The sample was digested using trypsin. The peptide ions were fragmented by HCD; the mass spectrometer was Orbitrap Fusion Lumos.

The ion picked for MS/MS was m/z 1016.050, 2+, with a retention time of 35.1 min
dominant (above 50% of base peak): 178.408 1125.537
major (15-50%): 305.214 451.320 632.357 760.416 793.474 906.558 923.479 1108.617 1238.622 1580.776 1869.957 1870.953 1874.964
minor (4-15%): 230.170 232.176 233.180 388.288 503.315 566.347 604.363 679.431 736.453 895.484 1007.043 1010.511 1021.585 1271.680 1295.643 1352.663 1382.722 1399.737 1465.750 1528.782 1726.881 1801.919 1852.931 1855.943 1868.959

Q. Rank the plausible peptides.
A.
1. [TMTpro]-PTEQYSDIGGLDK[TMTpro] 99%

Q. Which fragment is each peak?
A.
| m/z | ion |
|---|---|
| 305.214 | intact tag |
| 451.320 | y1 |
| 503.315 | b2 |
| 566.347 | y2 |
| 604.363 | a3 |
| 632.357 | b3 |
| 679.431 | y3 |
| 736.453 | y4 |
| 760.416 | b4 |
| 793.474 | y5 |
| 895.484 | a5 |
| 906.558 | y6 |
| 923.479 | b5 |
| 1007.043 | prec-H2O++ |
| 1010.511 | b6 |
| 1021.585 | y7 |
| 1108.617 | y8 |
| 1125.537 | b7 |
| 1238.622 | b8 |
| 1271.680 | y9 |
| 1295.643 | b9 |
| 1352.663 | b10 |
| 1382.722 | y10-NH3 |
| 1399.737 | y10 |
| 1465.750 | b11 |
| 1528.782 | y11 |
| 1580.776 | b12 |

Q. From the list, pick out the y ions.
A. y1, y2, y3, y4, y5, y6, y7, y8, y9, y10 and y11.

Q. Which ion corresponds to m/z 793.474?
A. What appears at m/z 793.474 is y5, namely the last 5 residues (GGLDK), charge 1+.